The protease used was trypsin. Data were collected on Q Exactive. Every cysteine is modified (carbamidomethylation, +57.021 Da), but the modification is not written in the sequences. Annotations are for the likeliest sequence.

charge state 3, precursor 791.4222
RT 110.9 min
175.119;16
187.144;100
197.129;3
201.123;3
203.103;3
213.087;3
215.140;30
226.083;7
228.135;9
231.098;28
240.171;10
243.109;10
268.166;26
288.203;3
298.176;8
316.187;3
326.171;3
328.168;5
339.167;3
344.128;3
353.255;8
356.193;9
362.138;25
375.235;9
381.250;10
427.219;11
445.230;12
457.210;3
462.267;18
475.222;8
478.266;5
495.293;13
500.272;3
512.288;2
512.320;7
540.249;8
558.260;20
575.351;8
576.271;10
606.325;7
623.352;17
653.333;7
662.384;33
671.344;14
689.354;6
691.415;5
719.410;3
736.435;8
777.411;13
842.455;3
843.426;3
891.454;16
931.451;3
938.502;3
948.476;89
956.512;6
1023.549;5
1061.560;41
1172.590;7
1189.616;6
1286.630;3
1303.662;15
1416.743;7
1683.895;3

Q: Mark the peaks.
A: 175.119 = y1 +R, 288.203 = y2 +L, 375.235 = y3 +S, 462.267 = y4 +S, 575.351 = y5 +L, 662.384 = y6 +S, 777.411 = y7 +D, 891.454 = y8 +N, 948.476 = y9 +G, 1061.560 = y10 +L, 1189.616 = y11 +Q, 1303.662 = y12 +N, 1416.743 = y13 +L, 1683.895 = y16 +PGI, 842.455 = y16++, 215.140 = b2 +TI, 316.187 = b3 +T, 445.230 = b4 +E, 576.271 = b5 +M, 689.354 = b6 +L, 843.426 = b8 +PG, 956.512 = b9 +I, 931.451 = y9-NH3, 1172.590 = y11-NH3, 1286.630 = y12-NH3, 197.129 = b2-H2O, 298.176 = b3-H2O, 427.219 = b4-H2O, 558.260 = b5-H2O, 671.344 = b6-H2O, 938.502 = b9-H2O, 187.144 = a2, 201.123 = internal-SL, 203.103 = internal-TE-CO, 213.087 = internal-TE-H2O, 228.135 = internal-LN, 231.098 = internal-TE, 243.109 = internal-NQ, 268.166 = internal-LPG, 344.128 = internal-TEM-H2O, 356.193 = internal-LNQ, 362.138 = internal-TEM, 381.250 = internal-LPGI, 475.222 = internal-ITEM, 495.293 = internal-PGILN, 623.352 = internal-PGILNQ

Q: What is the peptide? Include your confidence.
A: TITEMLPGILNQLGNDSLSSLR (0.99)

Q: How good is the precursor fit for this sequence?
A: Error +1.3 ppm vs. calculated m/z 791.4212.